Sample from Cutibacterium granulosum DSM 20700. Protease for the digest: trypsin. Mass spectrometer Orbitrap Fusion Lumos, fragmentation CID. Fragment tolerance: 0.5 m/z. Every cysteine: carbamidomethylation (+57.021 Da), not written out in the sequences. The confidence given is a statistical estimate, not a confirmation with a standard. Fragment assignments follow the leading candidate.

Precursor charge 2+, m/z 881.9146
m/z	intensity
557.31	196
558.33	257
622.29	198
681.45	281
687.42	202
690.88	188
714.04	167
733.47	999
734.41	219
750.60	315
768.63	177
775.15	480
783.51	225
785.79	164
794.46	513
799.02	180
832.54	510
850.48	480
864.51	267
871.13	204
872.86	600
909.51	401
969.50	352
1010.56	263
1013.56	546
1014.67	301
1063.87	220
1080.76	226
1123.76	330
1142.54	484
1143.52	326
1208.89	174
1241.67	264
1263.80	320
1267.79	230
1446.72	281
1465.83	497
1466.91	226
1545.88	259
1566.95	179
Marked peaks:
558.33 y5
687.42 y6 +E
850.48 y7 +Y
1013.56 y8 +Y
1142.54 y9 +E
1241.67 y10 +V
1446.72 b12
1545.88 b13 +V
872.86 precursor-H2O++
1014.67 y8 13C
1143.52 y9 13C
Leading candidate: SSAEM[Oxidation]VEYYEQLVAK [0.99]
PTMs: oxidation on M5
Monoisotopic mass: 1761.8131 Da
Share of listed intensity explained: 32%
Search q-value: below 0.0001
Source protein: Enolase (eno, U1F899)
Protein positions: 262-276
Organism: Cutibacterium granulosum
Measured neutral mass: 1761.815 Da